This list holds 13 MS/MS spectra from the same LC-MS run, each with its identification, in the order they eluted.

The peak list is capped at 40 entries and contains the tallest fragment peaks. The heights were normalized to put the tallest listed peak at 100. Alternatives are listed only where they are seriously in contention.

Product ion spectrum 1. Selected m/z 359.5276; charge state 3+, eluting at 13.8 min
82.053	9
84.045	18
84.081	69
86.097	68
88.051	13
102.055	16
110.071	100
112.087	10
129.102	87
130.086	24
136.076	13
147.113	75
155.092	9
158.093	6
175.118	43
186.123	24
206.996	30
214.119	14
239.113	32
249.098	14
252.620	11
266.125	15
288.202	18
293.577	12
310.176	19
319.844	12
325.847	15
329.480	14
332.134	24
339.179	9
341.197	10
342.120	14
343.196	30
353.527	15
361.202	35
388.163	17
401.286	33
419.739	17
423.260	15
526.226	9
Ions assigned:
y1	147.113
y2	310.176
y3	423.260
y7^2+	419.739
y8^3+	325.847
b2	239.113
b5	526.226
y1-H2O	129.102
y1-NH3	130.086
parent-H2O^3+	353.527
immonium E-H2O	84.045
immonium K-NH3	84.081
immonium L/I	86.097
immonium E	102.055
immonium H	110.071
immonium Y	136.076
Possible identities:
1. THTGEKLYK (prob. 99%)
Modified residues: none; Formula: C48H77N13O15

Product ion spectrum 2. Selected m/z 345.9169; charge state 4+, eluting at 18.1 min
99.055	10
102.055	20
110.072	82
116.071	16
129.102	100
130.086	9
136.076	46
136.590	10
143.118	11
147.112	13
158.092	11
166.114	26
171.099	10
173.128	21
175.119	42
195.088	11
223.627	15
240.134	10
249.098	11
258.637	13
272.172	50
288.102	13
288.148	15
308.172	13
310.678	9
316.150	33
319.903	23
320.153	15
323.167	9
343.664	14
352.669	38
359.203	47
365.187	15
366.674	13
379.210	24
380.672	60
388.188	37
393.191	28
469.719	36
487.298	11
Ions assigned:
y1	175.119
y2^2+	166.114
y3^2+	223.627
y4^2+	288.148
y5^2+	352.669
y6^2+	388.188
y7^2+	469.719
y5-H2O^2+	343.664
a2	158.092
immonium E	102.055
immonium Y	136.076
Possible identities:
1. NAEKYAEEDRR (prob. 99%)
Modified residues: none; Formula: C56H89N19O22
Probable second peptide in the scan: HGLAHDEMKSPR (4+), giving b2 195.088, y2 272.172, b3 308.172, y3 359.203, b4 379.210, y4 487.298

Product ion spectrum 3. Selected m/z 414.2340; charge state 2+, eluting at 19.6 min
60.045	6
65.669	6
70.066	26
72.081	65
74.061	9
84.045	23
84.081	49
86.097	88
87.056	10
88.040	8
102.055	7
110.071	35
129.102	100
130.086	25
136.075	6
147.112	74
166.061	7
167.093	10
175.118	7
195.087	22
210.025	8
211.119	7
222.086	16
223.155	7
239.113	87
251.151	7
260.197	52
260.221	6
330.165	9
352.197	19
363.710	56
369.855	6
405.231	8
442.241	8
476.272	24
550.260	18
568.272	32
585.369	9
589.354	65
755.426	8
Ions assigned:
y1	147.112
y2	260.197
y4	476.272
y5	589.354
y6^2+	363.710
b2	239.113
b3	352.197
b5	568.272
y1-H2O	129.102
y1-NH3	130.086
b5-H2O	550.260
a1	74.061
a2	211.119
parent-H2O^2+	405.231
int. HL-CO	223.155
int. HL	251.151
int. LSE	330.165
immonium S	60.045
immonium E-H2O	84.045
immonium K-NH3	84.081
immonium L/I	86.097
immonium E	102.055
immonium H	110.071
Possible identities:
1. THLSEIK (prob. 99%)
Modified residues: none; Formula: C36H62N10O12

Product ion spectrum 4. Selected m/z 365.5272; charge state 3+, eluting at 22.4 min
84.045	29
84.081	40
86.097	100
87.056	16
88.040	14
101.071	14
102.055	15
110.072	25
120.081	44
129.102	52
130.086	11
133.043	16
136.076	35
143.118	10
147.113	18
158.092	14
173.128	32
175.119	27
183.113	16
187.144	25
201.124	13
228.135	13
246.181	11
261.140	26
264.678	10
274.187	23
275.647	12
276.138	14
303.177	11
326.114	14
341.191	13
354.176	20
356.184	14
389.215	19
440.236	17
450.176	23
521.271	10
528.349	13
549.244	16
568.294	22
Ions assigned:
y1	175.119
y2	303.177
y3	440.236
y4	568.294
y5^2+	341.191
y4-NH3^2+	276.138
a1	87.056
a2	158.092
immonium Q-NH3	84.045
immonium L/I	86.097
immonium D	88.040
immonium Q	101.071
immonium H	110.072
Possible identities:
1. NADLIQHQR (prob. 99%)
Modified residues: none; Formula: C45H75N17O15

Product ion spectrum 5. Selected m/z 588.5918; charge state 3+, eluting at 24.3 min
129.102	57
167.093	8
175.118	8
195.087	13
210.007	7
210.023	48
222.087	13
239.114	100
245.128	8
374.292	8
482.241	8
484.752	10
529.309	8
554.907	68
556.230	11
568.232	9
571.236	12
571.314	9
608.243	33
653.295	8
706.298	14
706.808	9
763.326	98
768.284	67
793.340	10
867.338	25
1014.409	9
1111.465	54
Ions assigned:
y1	175.118
y5	608.243
y6	768.284
y7	867.338
y8	1014.409
y9	1111.465
y9^2+	556.230
y12^2+	706.298
y13^2+	763.326
y14^3+	554.907
b2	239.114
b6	653.295
int. PF	245.128
Possible identities:
1. THNGDKPFVC[Carbamidomethyl]SEC[Carbamidomethyl]GR (prob. 99%)
Modified residues: carbamidomethylation on C10 and carbamidomethylation on C13; Formula: C71H110N24O25S2

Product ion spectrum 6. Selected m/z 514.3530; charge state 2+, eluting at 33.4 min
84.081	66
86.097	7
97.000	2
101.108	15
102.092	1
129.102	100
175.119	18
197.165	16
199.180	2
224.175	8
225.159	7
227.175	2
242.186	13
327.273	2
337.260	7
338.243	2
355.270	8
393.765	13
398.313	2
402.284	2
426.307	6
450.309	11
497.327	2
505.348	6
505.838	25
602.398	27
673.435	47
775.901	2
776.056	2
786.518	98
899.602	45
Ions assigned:
y1	175.119
y3	402.284
y5	602.398
y6	673.435
y7	786.518
y7^2+	393.765
y8	899.602
y8^2+	450.309
b2	242.186
b3	355.270
b4	426.307
b2-H2O	224.175
b2-NH3	225.159
b3-H2O	337.260
b3-NH3	338.243
a1	101.108
a3	327.273
a4	398.313
parent-H2O^2+	505.348
parent-NH3^2+	505.838
int. LL-CO	199.180
int. LL	227.175
immonium K-NH3	84.081
immonium L/I	86.097
Possible identities:
1. KLLASLVKR (prob. 99%)
Modified residues: none; Formula: C47H90N14O11

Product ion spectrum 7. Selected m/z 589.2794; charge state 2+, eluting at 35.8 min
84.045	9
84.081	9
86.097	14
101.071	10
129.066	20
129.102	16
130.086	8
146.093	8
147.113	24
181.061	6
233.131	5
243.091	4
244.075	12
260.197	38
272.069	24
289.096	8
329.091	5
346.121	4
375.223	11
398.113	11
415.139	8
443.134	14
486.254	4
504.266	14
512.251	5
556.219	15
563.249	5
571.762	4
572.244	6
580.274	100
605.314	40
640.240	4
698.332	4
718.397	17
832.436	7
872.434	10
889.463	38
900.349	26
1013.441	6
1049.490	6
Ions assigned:
y1	147.113
y2	260.197
y3	375.223
y4	504.266
y5	605.314
y6	718.397
y7	832.436
y8	889.463
y9	1049.490
b2	289.096
b3	346.121
y1-H2O	129.102
y1-NH3	130.086
y4-H2O	486.254
y8-NH3	872.434
b2-NH3	272.069
b3-NH3	329.091
b4-NH3	443.134
b5-NH3	556.219
b8-H2O	900.349
b9-H2O	1013.441
a1	101.071
parent-H2O^2+	580.274
immonium E-H2O	84.045
immonium K-NH3	84.081
immonium L/I	86.097
Possible identities:
1. QC[Carbamidomethyl]GNLTEDLK (prob. 99%)
Modified residues: carbamidomethylation on C2; Formula: C47H80N14O19S

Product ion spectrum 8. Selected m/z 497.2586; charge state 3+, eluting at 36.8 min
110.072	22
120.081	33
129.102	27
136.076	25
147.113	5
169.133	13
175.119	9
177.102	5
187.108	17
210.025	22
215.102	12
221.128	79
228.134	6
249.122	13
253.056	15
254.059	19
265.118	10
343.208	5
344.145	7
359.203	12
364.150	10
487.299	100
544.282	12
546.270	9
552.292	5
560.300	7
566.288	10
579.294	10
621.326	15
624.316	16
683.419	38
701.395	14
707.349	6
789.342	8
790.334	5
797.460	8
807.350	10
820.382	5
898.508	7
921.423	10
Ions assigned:
y1	147.113
y4	487.299
y6	683.419
y7	797.460
y8	898.508
y11^2+	621.326
b2	249.122
b3	364.150
b7	807.350
y1-H2O	129.102
b7-H2O	789.342
a2	221.128
int. DV-CO	187.108
int. DV	215.102
int. DVE	344.145
immonium F	120.081
Possible identities:
1. TFDVETNPVPSRK (prob. 99%)
Modified residues: none; Formula: C65H104N18O22

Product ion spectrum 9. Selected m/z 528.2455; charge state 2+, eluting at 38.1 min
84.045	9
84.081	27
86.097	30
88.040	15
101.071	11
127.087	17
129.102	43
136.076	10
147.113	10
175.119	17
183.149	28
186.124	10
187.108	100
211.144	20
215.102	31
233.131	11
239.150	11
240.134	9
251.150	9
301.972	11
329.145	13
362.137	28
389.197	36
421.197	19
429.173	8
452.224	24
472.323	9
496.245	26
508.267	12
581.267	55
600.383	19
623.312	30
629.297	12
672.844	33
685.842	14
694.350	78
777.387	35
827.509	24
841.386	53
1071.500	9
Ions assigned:
y1	175.119
y3	452.224
y4	581.267
y5	694.350
y6	841.386
y6^2+	421.197
b2	215.102
b3	362.137
y6-CH4SO	777.387
y6-CH4SO^2+	389.197
a1	88.040
a2	187.108
parent-CH4SO^2+	496.245
immonium E-H2O	84.045
immonium L/I	86.097
immonium Y	136.076
Possible identities:
1. DVM[Oxidation]LENYR (prob. 99%)
Modified residues: oxidation on M3; Formula: C44H70N12O16S

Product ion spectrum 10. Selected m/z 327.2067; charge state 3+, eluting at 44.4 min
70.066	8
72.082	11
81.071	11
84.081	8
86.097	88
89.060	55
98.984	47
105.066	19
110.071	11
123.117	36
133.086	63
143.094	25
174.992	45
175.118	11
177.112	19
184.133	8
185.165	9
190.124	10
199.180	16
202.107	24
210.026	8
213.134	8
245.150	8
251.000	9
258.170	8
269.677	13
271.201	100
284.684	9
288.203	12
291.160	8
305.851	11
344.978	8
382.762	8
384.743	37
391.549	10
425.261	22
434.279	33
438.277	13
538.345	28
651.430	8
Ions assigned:
y1	175.118
y2	288.203
y3	425.261
y3^2+	213.134
y4	538.345
y4^2+	269.677
y5	651.430
y6^2+	382.762
y7-NH3^2+	438.277
immonium L/I	86.097
immonium H	110.071
Possible identities:
1. SQLIIHLR (prob. 99%)
Modified residues: none; Formula: C44H78N14O11

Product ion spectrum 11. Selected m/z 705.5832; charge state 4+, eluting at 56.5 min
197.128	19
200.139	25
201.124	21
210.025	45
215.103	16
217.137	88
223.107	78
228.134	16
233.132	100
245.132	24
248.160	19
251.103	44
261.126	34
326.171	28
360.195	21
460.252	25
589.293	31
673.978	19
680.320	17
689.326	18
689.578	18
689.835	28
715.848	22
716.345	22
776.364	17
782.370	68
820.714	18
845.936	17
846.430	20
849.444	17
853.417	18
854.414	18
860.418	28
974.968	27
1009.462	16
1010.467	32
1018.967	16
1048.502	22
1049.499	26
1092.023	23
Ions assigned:
y5	680.320
y14^2+	860.418
y16^2+	974.968
y17^2+	1048.502
y18^2+	1092.023
b2	251.103
a2	223.107
Possible identities:
1. SYVDTASFTQSC[Carbamidomethyl]IVHVSEKPFTC[Carbamidomethyl]R (prob. 90%)
Modified residues: carbamidomethylation on C12 and carbamidomethylation on C23; Formula: C122H187N33O40S2

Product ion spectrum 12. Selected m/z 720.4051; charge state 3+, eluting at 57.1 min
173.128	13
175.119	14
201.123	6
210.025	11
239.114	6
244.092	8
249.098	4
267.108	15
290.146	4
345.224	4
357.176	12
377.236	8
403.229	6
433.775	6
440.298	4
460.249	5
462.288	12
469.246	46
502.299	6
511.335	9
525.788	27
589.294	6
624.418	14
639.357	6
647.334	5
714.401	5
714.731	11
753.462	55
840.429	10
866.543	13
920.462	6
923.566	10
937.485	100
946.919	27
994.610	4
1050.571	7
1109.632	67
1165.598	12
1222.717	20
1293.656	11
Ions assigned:
y1	175.119
y2	290.146
y3	403.229
y4	502.299
y5	639.357
y7	840.429
y8	937.485
y8^2+	469.246
y9	1050.571
y9^2+	525.788
y10	1165.598
y12	1293.656
y12^2+	647.334
b4	440.298
b5	511.335
b6	624.418
b7	753.462
b7^2+	377.236
b8	866.543
b8^2+	433.775
b9	923.566
b9^2+	462.288
b10	994.610
b11	1109.632
b12	1222.717
y8-NH3	920.462
parent-H2O^3+	714.401
parent-NH3^3+	714.731
int. GAD	244.092
int. IGAD	357.176
Possible identities:
1. RIAVALEIGADLPSNHVIDR (prob. 99%)
Modified residues: none; Formula: C94H159N29O29

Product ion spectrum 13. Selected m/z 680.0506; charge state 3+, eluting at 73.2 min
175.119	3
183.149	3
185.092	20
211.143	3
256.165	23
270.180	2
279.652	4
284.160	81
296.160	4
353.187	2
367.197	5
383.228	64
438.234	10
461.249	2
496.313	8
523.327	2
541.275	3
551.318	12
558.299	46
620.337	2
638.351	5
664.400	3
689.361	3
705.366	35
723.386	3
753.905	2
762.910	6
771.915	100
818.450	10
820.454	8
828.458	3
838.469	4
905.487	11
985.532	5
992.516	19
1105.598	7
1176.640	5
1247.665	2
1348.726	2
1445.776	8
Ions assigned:
y1	175.119
y4	461.249
y5	558.299
y5^2+	279.652
y6	705.366
y6^2+	353.187
y7	818.450
y8	905.487
y9	992.516
y10	1105.598
y11	1176.640
y12	1247.665
y13	1348.726
y14	1445.776
y14^2+	723.386
y15^2+	771.915
y16^2+	828.458
b2	185.092
b3	284.160
b4	383.228
b5	496.313
y5-NH3	541.275
y15-H2O^2+	762.910
a3	256.165
int. LP-CO	183.149
int. LP	211.143
int. AVV	270.180
int. PPT	296.160
int. PPTA	367.197
int. PPTAA	438.234
int. PPTAAL	551.318
Possible identities:
1. [Acetyl]-AAVVLPPTAALSSLFPASQR (prob. 99%)
Modified residues: acetylation on the N-terminus; Formula: C93H152N24O27

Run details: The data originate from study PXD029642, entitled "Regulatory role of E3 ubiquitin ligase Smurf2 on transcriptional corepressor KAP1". Source organism: Homo sapiens. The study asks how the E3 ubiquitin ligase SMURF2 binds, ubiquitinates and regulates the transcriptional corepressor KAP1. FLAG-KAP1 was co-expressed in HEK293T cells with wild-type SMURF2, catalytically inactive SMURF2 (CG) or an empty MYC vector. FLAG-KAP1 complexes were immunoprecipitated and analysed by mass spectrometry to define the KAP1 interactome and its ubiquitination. The sample: strain: HEK293T; material: cells; genotype: FLAG-KAP1 overexpression. The digesting enzyme was trypsin. Recorded with HCD fragmentation (instrument: Q Exactive).